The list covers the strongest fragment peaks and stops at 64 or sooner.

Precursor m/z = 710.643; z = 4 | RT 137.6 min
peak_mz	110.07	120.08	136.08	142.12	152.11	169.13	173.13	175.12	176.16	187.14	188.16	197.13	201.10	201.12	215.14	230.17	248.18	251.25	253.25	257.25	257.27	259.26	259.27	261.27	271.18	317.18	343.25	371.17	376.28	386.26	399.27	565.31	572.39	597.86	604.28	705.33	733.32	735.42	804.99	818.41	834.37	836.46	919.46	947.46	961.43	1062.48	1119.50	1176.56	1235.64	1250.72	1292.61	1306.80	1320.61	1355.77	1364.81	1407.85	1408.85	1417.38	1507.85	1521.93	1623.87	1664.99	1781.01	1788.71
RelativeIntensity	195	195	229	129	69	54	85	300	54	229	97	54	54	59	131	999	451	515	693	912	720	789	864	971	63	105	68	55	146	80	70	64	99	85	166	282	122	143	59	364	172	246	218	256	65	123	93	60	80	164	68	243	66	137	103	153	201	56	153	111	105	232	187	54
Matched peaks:
y1 +R 175.12
y4 +YNL 565.31
y6 +GL 735.42
y7 +T 836.46
y9 +LK[TMT6plex] 1306.80
y10 +T 1407.85
y13 +GSL 1664.99
b2 +LT 215.14
b7 818.41
b8 +E 947.46
y2-NH3 271.18
b2-H2O 197.13
a2 187.14
a8 919.46
int. TLK[TMT6plex] 572.39
Imm-F 120.08
Imm-Y 136.08
cleaved tag 230.17
y10+i 1408.85
Call: LTGQRFDELDGSLTLK[TMT6plex]TGLYNLR (fairly confident)
Mods: a TMT 6/10/11-plex tag on K16 | Molecular formula: C123[13C]4H208N33[15N]O39 | Order taken from the database: L1-T2, G3-D7, L9-D10, G11-L13, L15-K16, G18-L19, Y20-L22

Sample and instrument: The material is from Mytilus galloprovincialis. The study tests how two cryoprotectants, dimethyl sulfoxide and ethylene glycol, affect Mediterranean mussel oocytes, either alone with flash freezing or followed by monitored slow freezing, against seawater controls. Oocytes from four females were split into five treatments. The 20 samples were TMT-labelled and pooled, so each run holds a mix of conditions. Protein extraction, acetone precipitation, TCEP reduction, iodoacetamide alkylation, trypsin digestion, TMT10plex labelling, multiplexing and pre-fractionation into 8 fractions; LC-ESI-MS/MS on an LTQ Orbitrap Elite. Conditions of this sample: material: oocytes; multiplexed conditions: seawater control, DMSO 1.5 M, ethylene glycol 1.5 M, each cryoprotectant with flash freezing or monitored slow freezing; fraction: 8. Proteolysis: trypsin. Data were collected on LTQ Orbitrap Elite.